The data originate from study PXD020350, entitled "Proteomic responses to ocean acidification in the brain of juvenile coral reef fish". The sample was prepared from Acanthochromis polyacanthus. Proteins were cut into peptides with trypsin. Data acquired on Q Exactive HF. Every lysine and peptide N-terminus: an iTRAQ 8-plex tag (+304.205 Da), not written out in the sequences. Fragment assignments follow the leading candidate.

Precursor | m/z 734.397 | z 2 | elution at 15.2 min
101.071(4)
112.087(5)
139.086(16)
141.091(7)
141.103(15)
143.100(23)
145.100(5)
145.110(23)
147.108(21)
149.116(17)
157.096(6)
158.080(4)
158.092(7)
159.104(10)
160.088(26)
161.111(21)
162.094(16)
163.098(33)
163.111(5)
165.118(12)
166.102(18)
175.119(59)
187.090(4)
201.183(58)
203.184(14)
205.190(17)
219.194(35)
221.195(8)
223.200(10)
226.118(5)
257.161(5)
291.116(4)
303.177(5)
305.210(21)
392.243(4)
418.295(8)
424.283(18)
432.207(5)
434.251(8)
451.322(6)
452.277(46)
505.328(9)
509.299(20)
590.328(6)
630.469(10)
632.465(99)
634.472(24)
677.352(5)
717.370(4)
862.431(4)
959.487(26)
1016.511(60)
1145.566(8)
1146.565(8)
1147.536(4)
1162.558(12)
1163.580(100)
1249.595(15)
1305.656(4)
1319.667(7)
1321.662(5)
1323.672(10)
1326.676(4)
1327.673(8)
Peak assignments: y(1) = 175.119; y(6) = 590.328; y(7) = 677.352; y(9) = 862.431; y(10) = 959.487; y(11) = 1016.511; b(1) = 452.277; b(2) = 509.299; y(1)-NH3 = 158.092; y(2)-NH3 = 257.161; a(1) = 424.283; imm(Q) = 101.071; imm(R-NH3) = 112.087; tag ion = 305.210
Peptide matches:
#1 FGPQGSGSTAVR	0.99
Modifications: only the fixed ones
Calculated mass: 1466.7784 Da
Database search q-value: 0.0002
Precursor neutral mass: 1466.779 Da
Residues the ladder does not order: Q4-G5, G7-V11